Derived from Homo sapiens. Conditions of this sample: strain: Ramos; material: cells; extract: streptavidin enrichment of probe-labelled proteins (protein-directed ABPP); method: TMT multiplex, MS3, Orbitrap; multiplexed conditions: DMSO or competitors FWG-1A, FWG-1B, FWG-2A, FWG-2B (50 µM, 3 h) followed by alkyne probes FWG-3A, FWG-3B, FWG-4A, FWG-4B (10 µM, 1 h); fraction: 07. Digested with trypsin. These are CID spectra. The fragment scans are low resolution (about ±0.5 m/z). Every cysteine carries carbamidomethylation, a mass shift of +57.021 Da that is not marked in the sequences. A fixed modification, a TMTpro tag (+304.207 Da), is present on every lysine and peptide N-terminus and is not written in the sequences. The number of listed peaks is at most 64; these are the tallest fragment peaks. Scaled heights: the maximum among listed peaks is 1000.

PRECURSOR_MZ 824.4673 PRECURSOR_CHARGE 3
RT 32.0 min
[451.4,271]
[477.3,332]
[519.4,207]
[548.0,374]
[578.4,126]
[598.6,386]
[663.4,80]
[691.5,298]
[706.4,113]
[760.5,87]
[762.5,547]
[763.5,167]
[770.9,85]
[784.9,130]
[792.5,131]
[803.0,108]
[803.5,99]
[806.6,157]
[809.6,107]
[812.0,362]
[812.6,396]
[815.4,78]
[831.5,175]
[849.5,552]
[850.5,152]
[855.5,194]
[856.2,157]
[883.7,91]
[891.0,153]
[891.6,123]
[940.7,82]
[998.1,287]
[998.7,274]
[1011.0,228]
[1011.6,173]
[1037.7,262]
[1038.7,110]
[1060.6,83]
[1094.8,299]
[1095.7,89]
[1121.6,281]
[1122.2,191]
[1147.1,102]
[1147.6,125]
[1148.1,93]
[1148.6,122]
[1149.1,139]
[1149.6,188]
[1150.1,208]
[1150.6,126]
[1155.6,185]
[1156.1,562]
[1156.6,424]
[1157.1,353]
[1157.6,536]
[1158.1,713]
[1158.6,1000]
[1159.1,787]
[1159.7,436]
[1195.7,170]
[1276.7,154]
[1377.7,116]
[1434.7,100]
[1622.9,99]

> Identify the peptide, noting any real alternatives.
GDTLASPNSETGPGKK
Probability: 0.99

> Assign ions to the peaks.
- 451.4: y1
- 477.3: b2
- 519.4: y4^2
- 548.0: y5^2
- 578.4: b3
- 598.6: y6^2
- 691.5: b4
- 706.4: y8^2
- 762.5: b5
- 803.0: y10-18^2
- 812.0: y10^2
- 831.5: b6-18
- 849.5: b6
- 850.5: b6 13C
- 855.5: y11^2
- 883.7: y2
- 891.0: y12^2
- 940.7: y3
- 998.1: y14^2
- 1011.0: b15^2
- 1037.7: y4
- 1038.7: y4 13C
- 1060.6: b8
- 1094.8: y5
- 1095.7: y5 13C
- 1147.6: b9
- 1195.7: y6
- 1276.7: b10
- 1377.7: b11
- 1434.7: b12
- 1622.9: y10

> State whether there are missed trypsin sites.
Missed cleavage count: 1; located after K15.

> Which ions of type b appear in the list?
b2, b3, b4, b5, b6, b8, b9, b10, b11, b12 and b15.

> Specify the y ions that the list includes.
y1, y2, y3, y4, y5, y6, y8, y10, y11, y12 and y14.